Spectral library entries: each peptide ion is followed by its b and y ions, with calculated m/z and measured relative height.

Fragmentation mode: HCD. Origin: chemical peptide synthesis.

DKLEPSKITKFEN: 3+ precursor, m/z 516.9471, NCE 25
133.06 | 227 "y1"
244.13 | 255 "b2"
262.10 | 29 "y2"
292.16 | 14 "b5²⁺"
335.67 | 9 "b6²⁺"
357.21 | 114 "b3"
376.20 | 148 "y6²⁺"
399.72 | 31 "b7²⁺"
409.17 | 31 "y3"
440.25 | 120 "y7²⁺"
456.26 | 169 "b8²⁺"
483.77 | 25 "y8²⁺"
486.26 | 373 "b4"
506.79 | 34 "b9²⁺"
532.29 | 1000 "y9²⁺"
537.27 | 94 "y4"
570.83 | 37 "b10²⁺"
583.31 | 33 "b5"
596.81 | 222 "y10²⁺"
638.31 | 420 "y5"
644.37 | 65 "b11²⁺"
653.36 | 991 "y11²⁺"
670.34 | 135 "b6"
708.89 | 191 "b12²⁺"
717.40 | 16 "y12²⁺"
751.40 | 263 "y6"
798.44 | 140 "b7"
879.49 | 23 "y7"
966.53 | 14 "y8"
1063.58 | 31 "y9"

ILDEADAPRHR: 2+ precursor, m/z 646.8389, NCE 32
175.12 | 499 "y1"
227.18 | 114 "b2"
312.18 | 93 "y2"
318.69 | 1000 "y5²⁺"
342.20 | 56 "b3"
376.20 | 57 "y6²⁺"
411.72 | 121 "y7²⁺"
476.24 | 704 "y8²⁺"
533.75 | 101 "y9²⁺"
565.33 | 116 "y4"
590.30 | 135 "y10²⁺"
636.37 | 203 "y5"
657.31 | 95 "b6"
728.35 | 73 "b7"
981.50 | 70 "b9"
1066.50 | 63 "y9"
1118.56 | 206 "b10"

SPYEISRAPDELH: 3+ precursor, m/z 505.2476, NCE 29
156.08 | 624 "y1"
185.09 | 220 "b2"
269.16 | 134 "y2"
305.65 | 21 "y5²⁺"
348.16 | 50 "b3"
398.20 | 39 "y3"
417.21 | 17 "b7²⁺"
419.21 | 10 "y7²⁺"
452.73 | 18 "b8²⁺"
462.73 | 140 "y8²⁺"
477.20 | 57 "b4"
513.23 | 14 "y4"
519.27 | 346 "y9²⁺"
558.77 | 12 "b10²⁺"
583.79 | 574 "y10²⁺"
590.28 | 13 "b5"
610.28 | 45 "y5"
623.29 | 23 "b11²⁺"
665.33 | 1000 "y11²⁺"
679.83 | 11 "b12²⁺"
681.32 | 23 "y6"
713.85 | 128 "y12²⁺"
904.45 | 9 "b8"
924.45 | 23 "y8"
1037.54 | 19 "y9"
1245.57 | 26 "b11"

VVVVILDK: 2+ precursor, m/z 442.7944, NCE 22
147.11 | 8 "y1"
199.14 | 538 "b2"
244.66 | 1 "y4²⁺"
262.14 | 24 "y2"
294.19 | 1 "y5²⁺"
298.21 | 73 "b3"
343.73 | 51 "y6²⁺"
375.22 | 41 "y3"
393.26 | 19 "y7²⁺"
397.28 | 16 "b4"
488.31 | 93 "y4"
510.36 | 6 "b5"
587.38 | 192 "y5"
623.45 | 2 "b6"
686.44 | 1000 "y6"
785.51 | 86 "y7"

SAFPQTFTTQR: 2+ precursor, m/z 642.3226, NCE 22
159.08 | 21 "b2"
175.12 | 7 "y1"
303.18 | 5 "y2"
306.14 | 93 "b3"
403.20 | 8 "b4"
404.23 | 11 "y3"
441.23 | 5 "y7²⁺"
489.75 | 1000 "y8²⁺"
505.27 | 27 "y4"
531.26 | 9 "b5"
563.29 | 385 "y9²⁺"
598.81 | 2 "y10²⁺"
632.30 | 12 "b6"
652.34 | 31 "y5"
753.39 | 47 "y6"
779.37 | 10 "b7"
880.42 | 5 "b8"
881.45 | 26 "y7"
978.50 | 308 "y8"
1125.57 | 12 "y9"

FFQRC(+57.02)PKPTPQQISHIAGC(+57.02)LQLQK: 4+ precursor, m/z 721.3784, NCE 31
147.11 | 907 "y1"
275.17 | 254 "y2"
295.14 | 201 "b2"
388.26 | 206 "y3"
505.92 | 141 "b12³⁺"
572.63 | 171 "b14³⁺"
579.30 | 333 "b4"
581.79 | 291 "b9²⁺"
618.31 | 363 "b15³⁺"
627.83 | 162 "y11²⁺"
640.34 | 172 "y17³⁺"
694.35 | 412 "b11²⁺"
739.33 | 453 "b5"
752.04 | 334 "b19³⁺"
758.38 | 310 "b12²⁺"
814.92 | 169 "b13²⁺"
832.42 | 241 "b21³⁺"
836.39 | 155 "b6"
846.45 | 403 "y7"
858.44 | 485 "b14²⁺"
860.96 | 350 "y15²⁺"
917.49 | 1000 "y8"
926.97 | 551 "b15²⁺"
960.01 | 371 "y17²⁺"
964.48 | 627 "b7"
1030.57 | 276 "y9"
1167.63 | 204 "y10"

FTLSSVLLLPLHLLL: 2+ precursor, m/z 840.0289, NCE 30
132.10 | 125 "y1"
245.19 | 327 "y2"
249.12 | 336 "b2"
495.33 | 277 "y4"
705.47 | 1000 "y6"
748.42 | 143 "b7"
818.55 | 424 "y7"
861.51 | 87 "b8"
931.63 | 240 "y8"
1044.72 | 304 "y9"
1143.79 | 79 "y10"
1317.85 | 137 "y12"

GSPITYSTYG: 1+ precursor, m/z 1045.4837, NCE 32
239.10 | 906 "y2"
242.11 | 802 "b3"
340.15 | 261 "y3"
355.20 | 623 "b4"
427.18 | 143 "y4"
456.25 | 1000 "b5"
619.31 | 431 "b6"
706.34 | 145 "b7"
901.43 | 171 "y8"

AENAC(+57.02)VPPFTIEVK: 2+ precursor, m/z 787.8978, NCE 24
147.11 | 14 "y1"
201.09 | 32 "b2"
246.18 | 12 "y2"
315.13 | 90 "b3"
375.22 | 24 "y3"
386.17 | 98 "b4"
465.77 | 18 "y8²⁺"
488.31 | 9 "y4"
546.20 | 84 "b5"
589.36 | 24 "y5"
595.32 | 7 "y10²⁺"
630.84 | 2 "y11²⁺"
645.27 | 156 "b6"
687.86 | 10 "y12²⁺"
736.42 | 5 "y6"
742.32 | 4 "b7"
752.38 | 4 "y13²⁺"
833.48 | 30 "y7"
930.53 | 1000 "y8"
986.44 | 8 "b9"
1029.60 | 132 "y9"
1087.49 | 5 "b10"
1189.63 | 127 "y10"
1200.57 | 4 "b11"
1260.67 | 41 "y11"
1374.71 | 7 "y12"
1428.68 | 6 "b13"

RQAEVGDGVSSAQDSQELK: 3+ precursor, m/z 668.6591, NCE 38
147.11 | 307 "y1"
260.20 | 110 "y2"
356.20 | 66 "b3"
389.24 | 69 "y3"
485.25 | 294 "b4"
584.32 | 172 "b5"
604.33 | 155 "y5"
641.34 | 85 "b6"
719.36 | 232 "y6"
756.36 | 382 "b7"
813.38 | 1000 "b8"
847.42 | 144 "y7"
912.45 | 174 "b9"
918.45 | 191 "y8"
1005.48 | 98 "y9"
1092.52 | 258 "y10"

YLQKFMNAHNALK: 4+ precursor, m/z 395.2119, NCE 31
147.11 | 1000 "y1"
260.20 | 274 "y2"
277.15 | 132 "b2"
291.67 | 220 "y5²⁺"
327.19 | 151 "y6²⁺"
331.23 | 136 "y3"
384.21 | 201 "y7²⁺"
391.88 | 79 "y10³⁺"
405.21 | 90 "b3"
406.21 | 80 "b6²⁺"
440.22 | 93 "b11³⁺"
445.28 | 410 "y4"
449.73 | 183 "y8²⁺"
472.26 | 166 "y12³⁺"
498.75 | 75 "b8²⁺"
523.27 | 410 "y9²⁺"
582.34 | 403 "y5"
587.31 | 273 "y10²⁺"
651.34 | 45 "y11²⁺"
653.37 | 203 "y6"
680.38 | 47 "b5"
767.42 | 395 "y7"
898.46 | 217 "y8"
1045.52 | 145 "y9"

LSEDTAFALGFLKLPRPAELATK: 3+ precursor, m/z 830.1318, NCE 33
147.11 | 187 "y1"
201.12 | 847 "b2"
248.16 | 115 "y2"
319.20 | 65 "y3"
330.17 | 149 "b3"
432.28 | 72 "y4"
445.19 | 115 "b4"
491.79 | 49 "y9²⁺"
546.24 | 98 "b5"
612.38 | 101 "y11²⁺"
617.28 | 140 "b6"
668.92 | 96 "y12²⁺"
729.41 | 88 "y7"
742.45 | 65 "y13²⁺"
770.96 | 751 "y14²⁺"
827.51 | 491 "y15²⁺"
863.02 | 651 "y16²⁺"
885.52 | 73 "y8"
936.56 | 1000 "y17²⁺"
972.08 | 662 "y18²⁺"
982.57 | 443 "y9"
1022.60 | 365 "y19²⁺"
1080.11 | 428 "y20²⁺"
1095.65 | 259 "y10"
1144.64 | 625 "y21²⁺"
1223.75 | 182 "y11"
1336.83 | 131 "y12"
1540.92 | 130 "y14"
1654.01 | 61 "y15"